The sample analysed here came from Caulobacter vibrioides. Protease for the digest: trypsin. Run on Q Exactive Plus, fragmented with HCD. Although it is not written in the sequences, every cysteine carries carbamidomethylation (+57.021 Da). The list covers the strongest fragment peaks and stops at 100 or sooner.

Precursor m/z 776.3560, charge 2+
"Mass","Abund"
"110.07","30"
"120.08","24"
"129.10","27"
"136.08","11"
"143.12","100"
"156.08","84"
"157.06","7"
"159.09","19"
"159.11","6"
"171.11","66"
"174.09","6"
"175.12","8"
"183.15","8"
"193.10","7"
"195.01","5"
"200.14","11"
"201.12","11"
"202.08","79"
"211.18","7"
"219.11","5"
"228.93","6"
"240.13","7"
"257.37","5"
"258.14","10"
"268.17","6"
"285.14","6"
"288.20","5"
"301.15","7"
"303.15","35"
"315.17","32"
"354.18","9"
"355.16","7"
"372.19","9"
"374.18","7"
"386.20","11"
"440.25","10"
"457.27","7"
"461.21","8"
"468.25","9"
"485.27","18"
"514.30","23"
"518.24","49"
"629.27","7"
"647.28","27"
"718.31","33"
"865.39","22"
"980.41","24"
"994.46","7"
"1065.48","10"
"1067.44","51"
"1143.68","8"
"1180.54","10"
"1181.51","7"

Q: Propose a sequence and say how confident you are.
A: AVSNLSDFAEGSAFH
ID confidence: 99%

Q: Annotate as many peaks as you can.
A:
a(2)	143.12
y(1)	156.08
SN internal	202.08
b(2)	171.11
y(10)	1067.44
y(5)	518.24
y(2)	303.15
y(7)	718.31
SNL internal	315.17
imm H	110.07
y(6)	647.28
imm F	120.08
y(9)	980.41
y(8)	865.39
b(5)	485.27
LS internal	201.12
b(3)	258.14
b(4)-H2O	354.18
b(5)-NH3	468.25
b(4)	372.19
y(4)	461.21
y(6)-H2O	629.27
y(3)	374.18
b(4)-NH3	355.16
VSN internal	301.15
a(5)	457.27
b(3)-H2O	240.13
SN-CO internal	174.09
y(2)-H2O	285.14
FA internal	219.11

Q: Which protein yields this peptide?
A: 2-oxoglutarate dehydrogenase E1 component (sucA, A0A0H3C4B5), residues 829 to 843.

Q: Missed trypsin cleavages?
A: It has none.